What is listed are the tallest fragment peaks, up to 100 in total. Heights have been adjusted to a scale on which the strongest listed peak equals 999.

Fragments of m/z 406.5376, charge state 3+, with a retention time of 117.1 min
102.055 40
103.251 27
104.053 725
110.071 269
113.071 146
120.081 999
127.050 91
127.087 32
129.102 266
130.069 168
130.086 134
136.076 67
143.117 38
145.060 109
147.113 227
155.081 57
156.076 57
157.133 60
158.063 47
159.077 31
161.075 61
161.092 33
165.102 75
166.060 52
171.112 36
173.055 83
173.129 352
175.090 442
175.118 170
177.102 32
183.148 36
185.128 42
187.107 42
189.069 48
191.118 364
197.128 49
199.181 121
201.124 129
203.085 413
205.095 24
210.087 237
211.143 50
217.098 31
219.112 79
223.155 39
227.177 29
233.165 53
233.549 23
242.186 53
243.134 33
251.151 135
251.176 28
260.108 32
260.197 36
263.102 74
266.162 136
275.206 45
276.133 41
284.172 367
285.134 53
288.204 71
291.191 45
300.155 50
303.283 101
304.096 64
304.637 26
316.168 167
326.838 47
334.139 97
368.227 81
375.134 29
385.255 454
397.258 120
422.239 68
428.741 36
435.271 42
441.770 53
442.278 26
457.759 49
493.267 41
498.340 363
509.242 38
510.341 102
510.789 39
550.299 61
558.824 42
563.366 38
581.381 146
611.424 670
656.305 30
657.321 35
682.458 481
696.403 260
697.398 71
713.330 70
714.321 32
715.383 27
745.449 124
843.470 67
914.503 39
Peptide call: DGMAFN(deam)ALIHK - 0.99
Calculated mass: 1216.5910 Da | Matched intensity: 37% | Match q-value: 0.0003 | Neutral mass: 1216.591 Da | Residues whose order the peaks leave open: D1-G2
Annotated peaks: 104.05 (imm. M) | 110.07 (imm. H) | 120.08 (imm. F) | 129.10 (y1-H2O) | 130.09 (y1-NH3) | 145.06 (a2) | 147.11 (y1) | 173.06 (b2) | 260.11 (int. GMA) | 266.16 (y2-H2O) | 284.17 (y2) | 291.19 (y5²⁺) | 300.16 (int. N(deam)AL) | 304.10 (b3) | 334.14 (int. AFN(deam)) | 375.13 (b4) | 397.26 (y3) | 422.24 (y7²⁺) | 435.27 (int. ALIH) | 457.76 (y8²⁺) | 510.34 (y4) | 581.38 (y5) | 696.40 (y6) | 843.47 (y7) | 914.50 (y8)

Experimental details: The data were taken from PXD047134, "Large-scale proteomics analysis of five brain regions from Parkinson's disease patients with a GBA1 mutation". The sample was taken from Homo sapiens. Sample conditions: material: brain tissue; clinical group: idiopathic Parkinson's disease. The enzyme used for digestion was trypsin. Note that the data were acquired on Q Exactive HF with HCD fragmentation.